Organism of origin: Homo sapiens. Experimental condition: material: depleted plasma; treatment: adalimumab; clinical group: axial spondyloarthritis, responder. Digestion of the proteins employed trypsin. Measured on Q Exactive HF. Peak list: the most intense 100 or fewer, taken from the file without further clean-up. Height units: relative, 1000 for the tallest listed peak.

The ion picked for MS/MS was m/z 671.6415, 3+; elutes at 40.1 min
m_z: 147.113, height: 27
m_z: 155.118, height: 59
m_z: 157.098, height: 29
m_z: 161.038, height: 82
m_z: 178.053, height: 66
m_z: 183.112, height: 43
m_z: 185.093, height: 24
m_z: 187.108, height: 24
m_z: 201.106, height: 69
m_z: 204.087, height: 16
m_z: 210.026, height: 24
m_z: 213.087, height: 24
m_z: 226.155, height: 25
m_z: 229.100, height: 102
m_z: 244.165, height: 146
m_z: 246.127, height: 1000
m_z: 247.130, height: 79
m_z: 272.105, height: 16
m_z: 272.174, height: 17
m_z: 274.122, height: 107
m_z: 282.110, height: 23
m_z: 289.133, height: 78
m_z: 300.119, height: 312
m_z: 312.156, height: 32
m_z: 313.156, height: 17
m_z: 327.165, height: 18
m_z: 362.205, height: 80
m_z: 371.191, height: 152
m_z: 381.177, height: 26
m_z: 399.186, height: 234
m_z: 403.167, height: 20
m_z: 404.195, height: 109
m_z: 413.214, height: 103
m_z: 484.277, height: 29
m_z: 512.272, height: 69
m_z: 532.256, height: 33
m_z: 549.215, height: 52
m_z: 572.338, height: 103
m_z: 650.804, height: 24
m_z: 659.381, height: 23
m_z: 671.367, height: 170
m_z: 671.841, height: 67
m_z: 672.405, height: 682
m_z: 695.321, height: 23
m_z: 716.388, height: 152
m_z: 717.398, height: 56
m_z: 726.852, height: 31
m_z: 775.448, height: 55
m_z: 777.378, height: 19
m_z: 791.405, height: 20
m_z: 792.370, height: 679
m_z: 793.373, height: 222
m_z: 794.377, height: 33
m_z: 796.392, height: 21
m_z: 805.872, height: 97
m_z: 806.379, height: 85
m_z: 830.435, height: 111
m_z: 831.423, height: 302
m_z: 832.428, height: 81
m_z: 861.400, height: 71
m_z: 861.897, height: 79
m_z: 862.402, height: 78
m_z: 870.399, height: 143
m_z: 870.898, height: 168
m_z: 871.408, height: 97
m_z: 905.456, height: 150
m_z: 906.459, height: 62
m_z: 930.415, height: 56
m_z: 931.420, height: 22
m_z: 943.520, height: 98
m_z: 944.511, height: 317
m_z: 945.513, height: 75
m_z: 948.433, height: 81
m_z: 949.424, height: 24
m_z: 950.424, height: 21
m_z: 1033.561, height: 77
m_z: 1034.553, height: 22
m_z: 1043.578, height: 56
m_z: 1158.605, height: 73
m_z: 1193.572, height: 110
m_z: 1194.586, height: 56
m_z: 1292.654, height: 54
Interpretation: C[Carbamidomethyl]IEGTC[Carbamidomethyl]VC[Carbamidomethyl]KLPYQC[Carbamidomethyl]PK [confident, 99%]
Modifications: carbamidomethylation on C1, carbamidomethylation on C6, carbamidomethylation on C8 and carbamidomethylation on C14
Precursor error: +1.9 ppm
Explained intensity: 47%
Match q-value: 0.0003
Taxon: Homo sapiens
Residues the ladder does not order: C1-I2
Peak annotations: 147.113 [y1+]; 244.165 [y2+]; 404.195 [y3+]; 532.256 [y4+]; 695.321 [y5+]; 792.370 [y6+]; 905.456 [y7+]; 1033.561 [y8+]; 1193.572 [y9+]; 1292.654 [y10+]; 726.852 [y11++]; 777.378 [y12++]; 805.872 [y13++]; 870.399 [y14++]; 274.122 [b2+]; 403.167 [b3+]; 226.155 [y2-H2O+]; 861.400 [y14-H2O++]; 650.804 [b11-H2O++]; 246.127 [a2+]; 289.133 [C[Carbamidomethyl]K internal]; 549.215 [PYQC[Carbamidomethyl] internal]; 247.130 [a2+ 13C]; 793.373 [y6+ 13C]; 794.377 [y6+ 13C2]; 806.379 [y13++ 13C]; 861.897 [y14-H2O++ 13C]; 862.402 [y14-H2O++ 13C2]; 870.898 [y14++ 13C]; 871.408 [y14++ 13C2]; 906.459 [y7+ 13C]